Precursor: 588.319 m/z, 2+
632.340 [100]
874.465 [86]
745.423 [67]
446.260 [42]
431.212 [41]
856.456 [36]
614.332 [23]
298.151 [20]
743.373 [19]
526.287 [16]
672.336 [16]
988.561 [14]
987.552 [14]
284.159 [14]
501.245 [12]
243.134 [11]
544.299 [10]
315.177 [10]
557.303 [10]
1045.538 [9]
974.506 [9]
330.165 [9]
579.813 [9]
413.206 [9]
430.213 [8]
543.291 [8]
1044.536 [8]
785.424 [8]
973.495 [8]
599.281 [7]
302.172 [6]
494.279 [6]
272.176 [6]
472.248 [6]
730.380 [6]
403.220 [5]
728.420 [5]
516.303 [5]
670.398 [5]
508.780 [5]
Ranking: {"TSLEIWKDAL": "99%"}
Elemental formula: C54H86N12O17 | Monoisotopic mass: 1174.6234 Da | Matched intensity: 81% | Bonds covered: 7 of 9 | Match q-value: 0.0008 | Observed mass: 1174.623 Da | Specificity: one end was not made by the enzyme
Labelled peaks: 446.260 (y4), 632.340 (y5), 745.423 (y6), 874.465 (y7), 987.552 (y8), 494.279 (y8^2), 302.172 (b3), 431.212 (b4), 544.299 (b5), 730.380 (b6), 973.495 (b8), 1044.536 (b9), 614.332 (y5-H2O), 856.456 (y7-H2O), 284.159 (b3-H2O), 413.206 (b4-H2O), 526.287 (b5-H2O), 403.220 (a4), 516.303 (a5), 243.134 (internal LE), 330.165 (internal SLE), 501.245 (internal WKDA), 543.291 (internal IWKD), 974.506 (b8+i), 988.561 (y8+i), 1045.538 (b9+i)

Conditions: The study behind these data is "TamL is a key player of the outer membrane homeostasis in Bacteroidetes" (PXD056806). The sample is from Flavobacterium johnsoniae. Recorded for this sample: medium: CYE medium. Protein digestion was performed with trypsin. Recorded on timsTOF Pro.